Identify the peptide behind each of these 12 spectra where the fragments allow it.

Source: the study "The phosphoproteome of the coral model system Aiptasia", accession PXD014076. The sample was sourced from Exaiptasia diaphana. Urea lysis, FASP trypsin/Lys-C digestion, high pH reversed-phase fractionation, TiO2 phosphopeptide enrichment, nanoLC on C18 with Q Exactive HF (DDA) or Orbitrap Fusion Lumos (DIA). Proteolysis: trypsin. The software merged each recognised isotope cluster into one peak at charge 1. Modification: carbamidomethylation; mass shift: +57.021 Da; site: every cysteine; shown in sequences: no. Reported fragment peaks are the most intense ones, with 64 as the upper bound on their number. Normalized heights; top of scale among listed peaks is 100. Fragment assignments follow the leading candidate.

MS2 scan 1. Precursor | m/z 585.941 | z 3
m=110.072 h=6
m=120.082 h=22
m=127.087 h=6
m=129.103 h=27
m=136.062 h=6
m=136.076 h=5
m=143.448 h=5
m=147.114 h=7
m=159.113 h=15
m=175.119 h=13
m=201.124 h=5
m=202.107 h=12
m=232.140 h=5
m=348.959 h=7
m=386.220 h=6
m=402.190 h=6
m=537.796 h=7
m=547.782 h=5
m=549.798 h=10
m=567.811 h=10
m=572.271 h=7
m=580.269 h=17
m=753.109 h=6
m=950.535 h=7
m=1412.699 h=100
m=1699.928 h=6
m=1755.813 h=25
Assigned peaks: -
Peptide: no reliable match

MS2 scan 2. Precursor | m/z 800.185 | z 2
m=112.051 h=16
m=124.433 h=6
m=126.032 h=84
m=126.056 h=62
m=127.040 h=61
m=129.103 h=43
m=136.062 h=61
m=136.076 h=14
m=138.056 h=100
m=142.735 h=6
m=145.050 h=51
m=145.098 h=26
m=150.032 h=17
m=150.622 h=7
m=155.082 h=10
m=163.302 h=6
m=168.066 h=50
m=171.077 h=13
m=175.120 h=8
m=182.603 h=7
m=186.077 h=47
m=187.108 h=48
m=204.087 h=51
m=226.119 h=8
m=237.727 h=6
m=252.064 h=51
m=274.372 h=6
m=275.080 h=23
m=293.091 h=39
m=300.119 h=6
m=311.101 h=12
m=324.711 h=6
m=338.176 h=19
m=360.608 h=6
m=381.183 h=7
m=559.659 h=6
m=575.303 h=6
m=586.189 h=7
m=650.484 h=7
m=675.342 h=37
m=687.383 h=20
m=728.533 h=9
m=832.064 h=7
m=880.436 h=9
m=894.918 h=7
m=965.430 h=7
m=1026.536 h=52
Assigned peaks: -
Peptide: none found

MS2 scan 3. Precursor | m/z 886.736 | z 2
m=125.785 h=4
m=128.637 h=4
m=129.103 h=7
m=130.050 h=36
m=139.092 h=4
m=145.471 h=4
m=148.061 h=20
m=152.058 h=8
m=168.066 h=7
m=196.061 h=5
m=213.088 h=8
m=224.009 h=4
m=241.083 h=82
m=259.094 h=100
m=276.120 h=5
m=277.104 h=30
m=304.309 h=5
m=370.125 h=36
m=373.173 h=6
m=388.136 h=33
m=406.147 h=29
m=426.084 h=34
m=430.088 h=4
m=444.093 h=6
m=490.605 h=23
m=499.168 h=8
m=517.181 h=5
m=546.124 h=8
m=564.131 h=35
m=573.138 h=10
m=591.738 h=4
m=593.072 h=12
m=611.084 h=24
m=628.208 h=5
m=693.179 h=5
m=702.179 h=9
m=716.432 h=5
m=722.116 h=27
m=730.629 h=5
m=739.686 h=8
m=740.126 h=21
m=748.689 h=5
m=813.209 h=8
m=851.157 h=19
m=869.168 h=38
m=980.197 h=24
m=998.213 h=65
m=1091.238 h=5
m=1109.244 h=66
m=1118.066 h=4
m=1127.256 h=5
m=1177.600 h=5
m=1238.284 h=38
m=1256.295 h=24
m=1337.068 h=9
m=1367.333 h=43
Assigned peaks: -
Peptide: no confident match

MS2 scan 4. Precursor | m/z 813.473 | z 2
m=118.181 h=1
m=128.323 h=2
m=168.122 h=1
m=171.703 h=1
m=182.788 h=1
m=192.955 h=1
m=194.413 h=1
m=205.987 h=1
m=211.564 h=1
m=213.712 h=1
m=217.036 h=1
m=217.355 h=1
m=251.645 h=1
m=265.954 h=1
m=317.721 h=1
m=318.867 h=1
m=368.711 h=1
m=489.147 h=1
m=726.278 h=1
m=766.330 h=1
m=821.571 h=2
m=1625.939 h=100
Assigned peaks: -
Peptide: unassigned

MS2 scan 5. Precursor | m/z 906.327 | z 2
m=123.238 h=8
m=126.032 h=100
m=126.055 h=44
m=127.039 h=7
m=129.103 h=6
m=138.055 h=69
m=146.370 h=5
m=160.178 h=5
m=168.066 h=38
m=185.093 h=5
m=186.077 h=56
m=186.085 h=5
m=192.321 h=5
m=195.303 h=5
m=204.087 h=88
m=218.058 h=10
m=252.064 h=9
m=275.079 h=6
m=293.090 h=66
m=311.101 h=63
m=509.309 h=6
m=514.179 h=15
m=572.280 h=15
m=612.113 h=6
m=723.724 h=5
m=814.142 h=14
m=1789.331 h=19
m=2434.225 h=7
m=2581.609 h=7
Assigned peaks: -
Peptide: unassigned

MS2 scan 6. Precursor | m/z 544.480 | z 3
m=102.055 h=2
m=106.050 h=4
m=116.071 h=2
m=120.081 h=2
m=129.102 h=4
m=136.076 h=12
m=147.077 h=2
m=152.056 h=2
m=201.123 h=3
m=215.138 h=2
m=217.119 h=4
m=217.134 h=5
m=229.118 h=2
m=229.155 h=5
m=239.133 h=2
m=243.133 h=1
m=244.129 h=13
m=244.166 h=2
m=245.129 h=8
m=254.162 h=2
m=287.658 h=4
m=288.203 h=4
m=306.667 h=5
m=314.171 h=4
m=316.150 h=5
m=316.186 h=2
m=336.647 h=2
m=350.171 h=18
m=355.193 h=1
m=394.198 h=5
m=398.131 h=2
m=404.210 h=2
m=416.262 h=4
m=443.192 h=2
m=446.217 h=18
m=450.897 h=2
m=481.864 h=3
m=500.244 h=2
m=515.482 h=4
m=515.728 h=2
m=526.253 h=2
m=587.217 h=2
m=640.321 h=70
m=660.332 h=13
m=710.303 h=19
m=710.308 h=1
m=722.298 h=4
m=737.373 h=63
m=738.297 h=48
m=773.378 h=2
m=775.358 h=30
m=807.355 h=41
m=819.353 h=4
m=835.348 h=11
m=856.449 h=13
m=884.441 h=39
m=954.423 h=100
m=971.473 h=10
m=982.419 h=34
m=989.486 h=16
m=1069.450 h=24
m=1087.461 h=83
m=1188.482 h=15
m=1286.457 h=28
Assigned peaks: -
Peptide: not identified

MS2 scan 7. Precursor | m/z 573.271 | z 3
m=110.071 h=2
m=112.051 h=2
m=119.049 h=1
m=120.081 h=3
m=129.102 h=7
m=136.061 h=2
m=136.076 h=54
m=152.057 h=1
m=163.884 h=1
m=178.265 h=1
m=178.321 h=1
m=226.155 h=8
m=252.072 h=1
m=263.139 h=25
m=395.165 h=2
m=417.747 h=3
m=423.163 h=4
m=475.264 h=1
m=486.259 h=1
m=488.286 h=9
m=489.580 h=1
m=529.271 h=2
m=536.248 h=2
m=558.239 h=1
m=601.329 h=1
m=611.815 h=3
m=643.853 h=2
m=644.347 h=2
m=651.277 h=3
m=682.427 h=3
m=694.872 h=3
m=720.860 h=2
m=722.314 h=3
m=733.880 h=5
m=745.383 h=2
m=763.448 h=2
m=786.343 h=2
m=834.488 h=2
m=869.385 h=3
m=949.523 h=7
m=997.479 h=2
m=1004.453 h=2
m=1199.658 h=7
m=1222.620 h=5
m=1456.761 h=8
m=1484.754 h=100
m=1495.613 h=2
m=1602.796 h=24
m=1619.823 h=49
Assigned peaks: 1602.796 = y14, 536.248 = b10++, 722.314 = b13++, 786.343 = b14++, 129.102 = y1-H2O
Peptide: DGENKENGNIEENKK (0.25); else KDGENKENGNIEENK (0.10)

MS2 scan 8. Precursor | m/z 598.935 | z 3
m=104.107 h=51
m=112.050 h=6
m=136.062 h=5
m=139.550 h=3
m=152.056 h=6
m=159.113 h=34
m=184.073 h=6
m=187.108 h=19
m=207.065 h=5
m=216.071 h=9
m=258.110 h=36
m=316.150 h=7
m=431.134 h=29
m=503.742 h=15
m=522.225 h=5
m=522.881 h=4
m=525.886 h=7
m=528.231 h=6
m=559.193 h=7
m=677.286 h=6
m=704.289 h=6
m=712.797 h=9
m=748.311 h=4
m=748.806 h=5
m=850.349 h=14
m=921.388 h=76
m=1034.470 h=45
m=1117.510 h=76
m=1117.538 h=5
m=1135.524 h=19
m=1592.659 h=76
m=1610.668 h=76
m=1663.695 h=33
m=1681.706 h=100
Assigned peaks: -
Peptide: no confident match

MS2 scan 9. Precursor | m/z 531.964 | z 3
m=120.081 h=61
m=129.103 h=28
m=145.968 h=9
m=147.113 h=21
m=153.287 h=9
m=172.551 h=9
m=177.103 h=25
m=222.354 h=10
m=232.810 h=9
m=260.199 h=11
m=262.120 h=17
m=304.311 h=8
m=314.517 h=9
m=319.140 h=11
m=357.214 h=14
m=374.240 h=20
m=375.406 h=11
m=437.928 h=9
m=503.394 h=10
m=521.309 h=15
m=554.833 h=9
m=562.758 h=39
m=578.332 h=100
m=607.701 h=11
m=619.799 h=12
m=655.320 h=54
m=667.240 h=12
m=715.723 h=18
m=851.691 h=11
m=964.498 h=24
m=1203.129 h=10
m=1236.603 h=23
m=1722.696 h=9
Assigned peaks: -
Peptide: unassigned

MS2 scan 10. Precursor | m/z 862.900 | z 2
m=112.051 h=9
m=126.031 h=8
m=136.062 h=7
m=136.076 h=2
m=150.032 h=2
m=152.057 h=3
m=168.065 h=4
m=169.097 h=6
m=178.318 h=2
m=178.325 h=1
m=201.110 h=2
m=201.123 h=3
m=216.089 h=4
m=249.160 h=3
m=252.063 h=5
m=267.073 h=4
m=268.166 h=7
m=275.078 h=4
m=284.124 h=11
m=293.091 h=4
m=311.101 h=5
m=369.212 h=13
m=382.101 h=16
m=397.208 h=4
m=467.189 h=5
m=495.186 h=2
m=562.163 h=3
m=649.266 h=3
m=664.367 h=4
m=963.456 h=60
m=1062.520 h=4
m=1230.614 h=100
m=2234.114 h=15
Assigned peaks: 963.456 = y9, 1062.520 = y10, 1230.614 = y12, 267.073 = b2, 382.101 = b3, 495.186 = b4, 169.097 = b2-H3PO4, 284.124 = b3-H3PO4, 397.208 = b4-H3PO4, 664.367 = b7-H3PO4, 467.189 = a4, 268.166 = int(PAV)
Peptide: S[+79.9663]VDIPAVPSSSMAIDR (0.90)
Explained intensity: 69%
Backbone bonds with an ion: 5 of 15

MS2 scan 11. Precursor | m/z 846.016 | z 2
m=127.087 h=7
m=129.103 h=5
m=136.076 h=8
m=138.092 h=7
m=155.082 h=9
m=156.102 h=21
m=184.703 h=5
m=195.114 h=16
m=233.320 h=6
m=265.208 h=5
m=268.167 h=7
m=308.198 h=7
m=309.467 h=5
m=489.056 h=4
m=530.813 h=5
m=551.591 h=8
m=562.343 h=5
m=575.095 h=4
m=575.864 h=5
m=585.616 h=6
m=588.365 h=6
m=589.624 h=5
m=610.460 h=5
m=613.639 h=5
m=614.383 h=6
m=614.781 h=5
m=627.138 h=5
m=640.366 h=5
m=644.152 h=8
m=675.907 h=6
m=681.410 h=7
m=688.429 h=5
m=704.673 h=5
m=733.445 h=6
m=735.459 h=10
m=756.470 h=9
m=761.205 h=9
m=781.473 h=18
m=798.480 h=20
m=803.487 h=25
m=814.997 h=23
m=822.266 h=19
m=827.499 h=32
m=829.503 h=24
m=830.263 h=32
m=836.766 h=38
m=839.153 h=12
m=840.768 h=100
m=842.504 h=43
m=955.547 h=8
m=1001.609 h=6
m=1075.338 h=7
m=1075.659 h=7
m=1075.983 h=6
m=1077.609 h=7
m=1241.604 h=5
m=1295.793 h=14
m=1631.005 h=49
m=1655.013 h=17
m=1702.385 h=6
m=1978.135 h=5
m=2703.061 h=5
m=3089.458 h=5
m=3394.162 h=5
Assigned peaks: -
Peptide: none found

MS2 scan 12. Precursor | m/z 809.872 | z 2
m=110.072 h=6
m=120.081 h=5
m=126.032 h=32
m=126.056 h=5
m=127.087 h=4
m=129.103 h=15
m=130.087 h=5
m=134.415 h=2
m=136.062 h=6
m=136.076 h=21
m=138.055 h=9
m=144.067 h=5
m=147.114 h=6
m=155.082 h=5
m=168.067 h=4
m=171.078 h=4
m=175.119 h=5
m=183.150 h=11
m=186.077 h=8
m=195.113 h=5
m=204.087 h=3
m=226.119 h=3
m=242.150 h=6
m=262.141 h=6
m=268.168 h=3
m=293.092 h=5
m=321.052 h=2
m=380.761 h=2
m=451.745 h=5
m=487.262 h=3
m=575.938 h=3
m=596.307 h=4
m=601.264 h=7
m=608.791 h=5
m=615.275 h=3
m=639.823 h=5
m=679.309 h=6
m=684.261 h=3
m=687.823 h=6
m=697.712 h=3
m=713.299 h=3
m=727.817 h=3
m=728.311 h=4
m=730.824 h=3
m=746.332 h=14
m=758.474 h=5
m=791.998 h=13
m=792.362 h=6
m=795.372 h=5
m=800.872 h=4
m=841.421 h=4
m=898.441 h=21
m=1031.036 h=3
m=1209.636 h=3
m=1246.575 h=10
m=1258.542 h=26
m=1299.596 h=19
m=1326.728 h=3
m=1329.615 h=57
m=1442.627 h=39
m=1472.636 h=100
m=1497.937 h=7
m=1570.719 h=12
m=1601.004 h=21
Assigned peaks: -
Peptide: no confident match